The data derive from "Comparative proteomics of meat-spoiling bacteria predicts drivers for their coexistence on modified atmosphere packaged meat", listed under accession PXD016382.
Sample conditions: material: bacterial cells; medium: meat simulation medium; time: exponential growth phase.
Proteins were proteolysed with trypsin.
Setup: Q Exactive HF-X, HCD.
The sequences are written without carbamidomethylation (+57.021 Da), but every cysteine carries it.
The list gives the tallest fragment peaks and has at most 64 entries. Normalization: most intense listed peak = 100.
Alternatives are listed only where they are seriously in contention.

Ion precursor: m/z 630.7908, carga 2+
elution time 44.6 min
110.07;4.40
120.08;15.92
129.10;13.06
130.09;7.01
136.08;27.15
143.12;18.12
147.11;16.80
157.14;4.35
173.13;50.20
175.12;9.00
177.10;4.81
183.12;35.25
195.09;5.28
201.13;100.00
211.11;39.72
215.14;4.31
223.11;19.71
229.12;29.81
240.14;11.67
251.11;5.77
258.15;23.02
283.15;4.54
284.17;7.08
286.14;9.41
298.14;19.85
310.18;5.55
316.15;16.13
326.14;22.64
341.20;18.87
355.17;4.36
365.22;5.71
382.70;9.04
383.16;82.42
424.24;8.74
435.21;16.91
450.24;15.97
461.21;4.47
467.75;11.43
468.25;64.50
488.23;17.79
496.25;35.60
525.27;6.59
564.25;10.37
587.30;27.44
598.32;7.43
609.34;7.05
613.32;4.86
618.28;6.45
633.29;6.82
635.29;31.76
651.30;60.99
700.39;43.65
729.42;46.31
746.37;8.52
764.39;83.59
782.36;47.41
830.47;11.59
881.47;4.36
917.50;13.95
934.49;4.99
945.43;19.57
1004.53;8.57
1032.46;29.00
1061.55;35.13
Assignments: 147.11 (y1 +K) | 435.21 (y3 +CQ) | 564.25 (y4 +E) | 635.29 (y5 +A) | 782.36 (y6 +F) | 945.43 (y7 +Y) | 1032.46 (y8 +S) | 229.12 (b2 +DL) | 316.15 (b3 +S) | 129.10 (y1-H2O) | 130.09 (y1-NH3) | 258.15 (y2-NH3) | 211.11 (b2-H2O) | 298.14 (b3-H2O) | 461.21 (b4-H2O) | 201.13 (a2) | 120.08 (imm. F) | 136.08 (imm. Y)
Interpretation: DLSYFAECQK
Confidence: near certain, 99%
Mods: only the fixed ones
Monoisotopic mass: 1259.5492 Da
Precursor error: +14.1 ppm
Matched intensity: 35%
Bonds covered: 7 of 9
From protein: GNAT family N-acetyltransferase (RAK27_09925, A0AAW9JTX9)
Position in protein: 111-120
Order not fixed by the main ion series: D1-L2, C8-Q9
Probable co-eluting peptide: SLGSSTPINMVR (2+), giving 175.12 (y1) | 729.42 (y6) | 830.47 (y7) | 917.50 (y8) | 1004.53 (y9) | 1061.55 (y10)